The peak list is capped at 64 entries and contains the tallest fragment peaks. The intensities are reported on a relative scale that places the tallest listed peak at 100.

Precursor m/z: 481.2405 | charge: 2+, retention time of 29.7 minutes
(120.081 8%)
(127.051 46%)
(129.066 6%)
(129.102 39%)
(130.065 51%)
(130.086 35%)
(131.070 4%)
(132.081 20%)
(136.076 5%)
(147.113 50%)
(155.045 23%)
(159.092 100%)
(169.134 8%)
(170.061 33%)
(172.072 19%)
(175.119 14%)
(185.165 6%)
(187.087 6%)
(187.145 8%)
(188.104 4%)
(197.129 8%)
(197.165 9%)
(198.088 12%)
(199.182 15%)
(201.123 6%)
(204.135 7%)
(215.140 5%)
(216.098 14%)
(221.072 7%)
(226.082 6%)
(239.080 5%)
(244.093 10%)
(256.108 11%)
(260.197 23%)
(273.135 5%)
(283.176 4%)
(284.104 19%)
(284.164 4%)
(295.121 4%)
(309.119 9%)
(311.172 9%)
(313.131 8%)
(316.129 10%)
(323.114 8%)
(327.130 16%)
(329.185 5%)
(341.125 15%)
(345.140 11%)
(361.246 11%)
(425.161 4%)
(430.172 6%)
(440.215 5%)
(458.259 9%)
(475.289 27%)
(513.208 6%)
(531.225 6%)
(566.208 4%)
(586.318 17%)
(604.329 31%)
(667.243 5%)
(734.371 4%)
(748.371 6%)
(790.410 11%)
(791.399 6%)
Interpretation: GNWENTIK, 99%
PTMs: none; Formula: C42H64N12O14; Theoretical neutral mass: 960.4665 Da; Error: -0.0 ppm; Taxon: Proteus mirabilis; Peptide ends: one end was not made by the enzyme; Residues the ladder does not order: G1-N2
Fragment annotation: 129.10 y1-H2O+, 130.09 y1-NH3+, 147.11 y1+, 155.05 b2-NH3+, 159.09 immonium W, 172.07 b2+, 187.15 int(TI-CO), 188.10 int(NT-CO), 197.13 int(TI-H2O), 198.09 int(NT-H2O), 215.14 int(TI), 216.10 int(NT), 226.08 int(EN-H2O), 244.09 int(EN), 260.20 y2+, 311.17 int(NTI-H2O), 316.13 int(WE), 327.13 int(ENT-H2O), 329.19 int(NTI), 341.13 b3-NH3+, 345.14 int(ENT), 361.25 y3+, 430.17 int(NWE), 458.26 y4-NH3+, 475.29 y4+, 586.32 y5-H2O+, 604.33 y5+, 790.41 y6+

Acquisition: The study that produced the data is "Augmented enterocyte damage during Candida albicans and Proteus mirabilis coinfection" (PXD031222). Species in the dataset: Candida albicans and Proteus mirabilis HI4320. Recorded for this sample: strain: HI4320; medium: KBM cell culture medium; treatment: none (unconditioned medium); time: 5 h. Peptides were produced with trypsin as the protease. MS used: Q Exactive HF.